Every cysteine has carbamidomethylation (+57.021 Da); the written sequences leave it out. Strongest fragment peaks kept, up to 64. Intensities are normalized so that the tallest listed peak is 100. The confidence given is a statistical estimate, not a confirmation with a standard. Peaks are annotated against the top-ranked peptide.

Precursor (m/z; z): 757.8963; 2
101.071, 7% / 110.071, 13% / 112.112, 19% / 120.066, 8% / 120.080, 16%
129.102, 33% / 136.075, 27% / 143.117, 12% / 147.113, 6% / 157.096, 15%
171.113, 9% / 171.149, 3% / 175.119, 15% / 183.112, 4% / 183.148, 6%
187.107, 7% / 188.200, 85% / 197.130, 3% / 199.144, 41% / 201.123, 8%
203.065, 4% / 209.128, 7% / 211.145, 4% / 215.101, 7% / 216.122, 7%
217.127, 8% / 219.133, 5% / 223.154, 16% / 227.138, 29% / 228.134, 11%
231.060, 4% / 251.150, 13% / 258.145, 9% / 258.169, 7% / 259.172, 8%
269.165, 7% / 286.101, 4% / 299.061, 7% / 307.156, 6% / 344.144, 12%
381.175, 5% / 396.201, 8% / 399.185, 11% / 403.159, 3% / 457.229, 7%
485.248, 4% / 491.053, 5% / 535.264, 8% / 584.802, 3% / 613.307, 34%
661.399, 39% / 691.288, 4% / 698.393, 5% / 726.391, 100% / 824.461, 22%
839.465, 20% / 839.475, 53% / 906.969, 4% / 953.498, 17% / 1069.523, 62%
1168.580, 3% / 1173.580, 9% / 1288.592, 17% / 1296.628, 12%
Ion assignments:
imm. Q 101.071
imm. H 110.071
y1 120.066
imm. Y 136.075
y2-H2O 201.123
y2 219.133
a2 223.154
internal VAG 228.134
b2 251.150
y3-H2O 258.145
internal IDD 344.144
b3-H2O 396.201
internal LIDD 457.229
b4 485.248
b9^2+ 535.264
b10^2+ 584.802
b5 613.307
a6 698.393
b6 726.391
b7 839.475
b9 1069.523
b10 1168.580
Top candidate: HIYAQLIDDVAGVT [0.99]
Elemental formula: C68H107N17O22; Monoisotopic mass: 1513.7777 Da; Bonds covered: 9 of 13; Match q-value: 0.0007; Measured neutral mass: 1513.778 Da; Stretches of unproven order: H1-I2, Y3-A4, A11-G12

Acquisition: The digestion used trypsin. The spectra were recorded on Q Exactive. These are deconvoluted peaks, so an ion of higher charge, the precursor included, can appear at its 1+ m/z.